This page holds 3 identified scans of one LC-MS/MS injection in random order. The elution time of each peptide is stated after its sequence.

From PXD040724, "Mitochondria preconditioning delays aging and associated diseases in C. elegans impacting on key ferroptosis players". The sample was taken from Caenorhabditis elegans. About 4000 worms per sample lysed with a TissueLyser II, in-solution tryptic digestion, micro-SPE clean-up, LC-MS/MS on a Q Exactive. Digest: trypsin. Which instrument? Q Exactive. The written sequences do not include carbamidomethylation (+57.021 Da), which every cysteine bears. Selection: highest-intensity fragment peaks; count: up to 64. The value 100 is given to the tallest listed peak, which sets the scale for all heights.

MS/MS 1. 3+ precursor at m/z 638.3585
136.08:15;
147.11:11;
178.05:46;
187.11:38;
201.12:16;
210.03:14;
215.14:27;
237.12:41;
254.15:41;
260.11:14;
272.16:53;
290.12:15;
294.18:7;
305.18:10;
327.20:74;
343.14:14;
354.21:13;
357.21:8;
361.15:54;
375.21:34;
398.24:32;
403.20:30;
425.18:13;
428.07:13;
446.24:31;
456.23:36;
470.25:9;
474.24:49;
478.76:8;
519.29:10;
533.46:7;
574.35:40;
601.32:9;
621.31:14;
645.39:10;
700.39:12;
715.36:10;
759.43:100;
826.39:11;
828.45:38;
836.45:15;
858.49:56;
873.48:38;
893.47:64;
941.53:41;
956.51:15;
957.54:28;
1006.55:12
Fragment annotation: 147.11 is y1+ +K, 305.18 is y3+ +TG, 574.35 is y6+ +GIV, 645.39 is y7+ +A, 759.43 is y8+ +N, 873.48 is y9+ +N, 715.36 is b7+, 828.45 is b8+ +I, 941.53 is b9+ +L, 187.11 is y2-NH3+, 327.20 is LVN internal
Best match: SEVGKVDILVNNAGIVTGK (prob. 98%)
Recorded at 97.5 min

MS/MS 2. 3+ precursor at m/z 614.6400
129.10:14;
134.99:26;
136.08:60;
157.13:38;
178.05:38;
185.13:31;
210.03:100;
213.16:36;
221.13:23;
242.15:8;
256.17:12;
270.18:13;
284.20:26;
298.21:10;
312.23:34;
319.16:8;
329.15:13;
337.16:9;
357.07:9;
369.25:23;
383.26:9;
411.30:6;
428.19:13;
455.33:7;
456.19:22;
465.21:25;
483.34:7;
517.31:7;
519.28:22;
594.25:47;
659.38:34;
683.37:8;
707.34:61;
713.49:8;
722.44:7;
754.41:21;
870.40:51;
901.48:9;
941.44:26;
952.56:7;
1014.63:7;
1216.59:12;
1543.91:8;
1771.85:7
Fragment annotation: 465.21 is y4+, 594.25 is y5+ +E, 707.34 is y6+ +L, 870.40 is y7+ +Y, 941.44 is y8+ +A, 185.13 is b2+ +AI, 256.17 is b3+ +A, 683.37 is b7+, 754.41 is b8+ +A, 901.48 is b9+ +F, 129.10 is y1-H2O+, 157.13 is a2+, 242.15 is QI internal, 329.15 is AEQ internal, 136.08 is imm Y
Best match: AIAEQIGAFAYLECSAK (prob. 99%)
Recorded at 133.0 min

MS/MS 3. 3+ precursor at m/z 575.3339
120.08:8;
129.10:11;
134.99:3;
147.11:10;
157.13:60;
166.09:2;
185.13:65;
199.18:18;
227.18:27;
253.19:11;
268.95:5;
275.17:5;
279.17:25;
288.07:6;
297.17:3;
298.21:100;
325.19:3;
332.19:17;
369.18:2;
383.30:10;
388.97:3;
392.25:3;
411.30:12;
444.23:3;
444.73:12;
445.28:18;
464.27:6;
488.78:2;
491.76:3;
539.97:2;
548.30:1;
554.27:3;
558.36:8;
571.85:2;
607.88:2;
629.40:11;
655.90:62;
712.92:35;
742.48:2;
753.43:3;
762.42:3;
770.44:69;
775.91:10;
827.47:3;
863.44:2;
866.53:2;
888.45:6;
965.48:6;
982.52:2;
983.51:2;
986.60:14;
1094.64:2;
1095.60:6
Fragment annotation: 147.11 is y1+ +K, 275.17 is y3+ +GA, 332.19 is y4+ +G, 445.28 is y5+ +L, 558.36 is y6+ +I, 629.40 is y7+ +A, 742.48 is y8+ +L, 986.60 is y10+ +PF, 571.85 is y11++ +R, 655.90 is y13++ +PA, 712.92 is y14++ +N, 770.44 is y15++ +D, 185.13 is b2+ +AL, 982.52 is b9+, 491.76 is b9++, 1095.60 is b10+ +L, 548.30 is b10++, 129.10 is y1-H2O+, 965.48 is b9-NH3+, 157.13 is a2+, 199.18 is IL-CO internal, 227.18 is IL internal, 298.21 is LAI internal, 411.30 is LAIL internal, 120.08 is imm F, 983.51 is b9+ isotope
Best match: ALDNPARPFLAILGGAK (prob. 99%)
Recorded at 137.5 min